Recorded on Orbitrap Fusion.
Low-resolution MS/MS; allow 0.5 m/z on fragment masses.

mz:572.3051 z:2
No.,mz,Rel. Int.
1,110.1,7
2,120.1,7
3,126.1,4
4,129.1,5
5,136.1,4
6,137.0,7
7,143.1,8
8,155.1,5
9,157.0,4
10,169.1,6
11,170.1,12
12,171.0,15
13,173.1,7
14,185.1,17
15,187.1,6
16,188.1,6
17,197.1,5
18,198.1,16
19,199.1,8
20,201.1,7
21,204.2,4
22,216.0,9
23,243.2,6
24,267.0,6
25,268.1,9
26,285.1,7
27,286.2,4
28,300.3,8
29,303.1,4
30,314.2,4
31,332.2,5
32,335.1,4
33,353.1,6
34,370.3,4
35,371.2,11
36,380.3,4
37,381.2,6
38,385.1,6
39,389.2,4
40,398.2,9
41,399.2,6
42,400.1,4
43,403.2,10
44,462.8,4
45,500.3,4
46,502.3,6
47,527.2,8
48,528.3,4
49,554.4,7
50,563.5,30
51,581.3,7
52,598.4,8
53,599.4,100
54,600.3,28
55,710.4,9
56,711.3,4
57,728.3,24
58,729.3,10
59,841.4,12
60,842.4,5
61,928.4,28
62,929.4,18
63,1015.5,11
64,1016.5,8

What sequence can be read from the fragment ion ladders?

Since the precursor at m/z 572.3051 has charge 2+, its neutral mass is 1142.596 Da.

From a start of water plus a proton (19.018), the y ions read from the C-terminal end:
y? 185.1: +166.1 = a stretch of undetermined residues
y? 332.2: +147.1 = F
y? 403.2: +71.0 = A
y? 502.3: +99.1 = V
y? 599.4: +97.1 = P
y? 728.3: +128.9 = E
y? 841.4: +113.1 = L/I
y? 928.4: +87.0 = S
y? 1015.5: +87.1 = S
Beyond the last y ion, up to the whole peptide (MH+): 128.1 = K/Q

b fragments, read from the N-terminus, starting with one proton (1.007):
b2 216.0: +215.0 = possibly K/Q + S, or N + T (order not shown)
b3 303.1: +87.1 = S

So far the sequence reads (K/Q)SSLEPVAF[gap 166.1], with masses in place of the unread parts. Leu and Ile weigh the same, so both are written L.

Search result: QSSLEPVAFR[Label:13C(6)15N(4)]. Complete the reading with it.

166.1 = R[Label:13C(6)15N(4)] (calculated 166.109)
Its calculated mass is 1142.596 Da, and the precursor gives 1142.596.

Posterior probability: 99%
Assignments: 120.1 is F immonium, 185.1 is y1, 188.1 is a2, 198.1 is b2-H2O, 216.0 is b2, 285.1 is b3-H2O, 300.3 is y5²⁺, 303.1 is b3, 314.2 is y2-H2O, 332.2 is y2, 385.1 is y3-H2O, 398.2 is b4-H2O, 403.2 is y3, 502.3 is y4, 527.2 is b5-H2O, 528.3 is b5-H2O+i, 563.5 is precursor-H2O²⁺, 581.3 is y5-H2O, 599.4 is y5, 600.3 is y5+i, 710.4 is y6-H2O, 728.3 is y6, 729.3 is y6+i, 841.4 is y7, 842.4 is y7+i, 928.4 is y8, 929.4 is y8+i, 1015.5 is y9, 1016.5 is y9+i